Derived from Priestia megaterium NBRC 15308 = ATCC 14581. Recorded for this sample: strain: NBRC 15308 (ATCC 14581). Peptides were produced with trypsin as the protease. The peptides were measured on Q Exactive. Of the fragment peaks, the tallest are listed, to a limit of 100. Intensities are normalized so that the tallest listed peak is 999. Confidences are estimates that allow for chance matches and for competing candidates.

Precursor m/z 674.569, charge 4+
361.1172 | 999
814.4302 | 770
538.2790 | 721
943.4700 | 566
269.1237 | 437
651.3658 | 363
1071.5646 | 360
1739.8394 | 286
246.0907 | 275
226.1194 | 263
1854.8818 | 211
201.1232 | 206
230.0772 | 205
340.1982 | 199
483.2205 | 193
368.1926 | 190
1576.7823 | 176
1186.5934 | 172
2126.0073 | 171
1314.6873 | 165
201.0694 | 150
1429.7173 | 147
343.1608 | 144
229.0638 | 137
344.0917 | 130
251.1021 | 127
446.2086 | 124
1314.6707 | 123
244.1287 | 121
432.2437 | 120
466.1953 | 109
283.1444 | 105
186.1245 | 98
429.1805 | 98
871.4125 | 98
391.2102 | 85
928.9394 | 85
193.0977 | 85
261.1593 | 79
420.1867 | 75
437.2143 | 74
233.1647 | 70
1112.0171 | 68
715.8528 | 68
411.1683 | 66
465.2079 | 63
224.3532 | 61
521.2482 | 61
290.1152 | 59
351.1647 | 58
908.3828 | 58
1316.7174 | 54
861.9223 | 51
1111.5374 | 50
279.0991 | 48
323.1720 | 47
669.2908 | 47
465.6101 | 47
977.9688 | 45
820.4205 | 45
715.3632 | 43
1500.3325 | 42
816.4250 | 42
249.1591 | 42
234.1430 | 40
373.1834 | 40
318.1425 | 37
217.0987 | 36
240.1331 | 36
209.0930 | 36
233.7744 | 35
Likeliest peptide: MNDIPGNVDYFDKDKEYIFICR, confident
Mods: none
Intensity explained: 69%
Bonds covered: 15 of 21
Protein: Rhodanese-like domain protein (BG04_1837, A0A0B6ASK0)
Explained peaks:
| m/z | ion |
|---|---|
| 217.0987 | internal IC |
| 229.0638 | b2-NH3 |
| 230.0772 | internal ND |
| 233.1647 | internal IF-CO |
| 244.1287 | internal DK |
| 246.0907 | b2 |
| 251.1021 | internal DY-CO |
| 261.1593 | internal IF |
| 269.1237 | internal PGN |
| 279.0991 | internal DY |
| 343.1608 | internal NDI |
| 344.0917 | b3-NH3 |
| 361.1172 | b3 |
| 368.1926 | internal PGNV |
| 391.2102 | y3 |
| 483.2205 | internal PGNVD |
| 521.2482 | y4-NH3 |
| 538.2790 | y4 |
| 651.3658 | y5 |
| 715.3632 | y11++ |
| 814.4302 | y6 |
| 861.9223 | y13-NH3++ |
| 943.4700 | y7 |
| 1071.5646 | y8 |
| 1111.5374 | y18++ |
| 1186.5934 | y9 |
| 1314.6873 | y10 |
| 1429.7173 | y11 |
| 1576.7823 | y12 |
| 1739.8394 | y13 |
| 1854.8818 | y14 |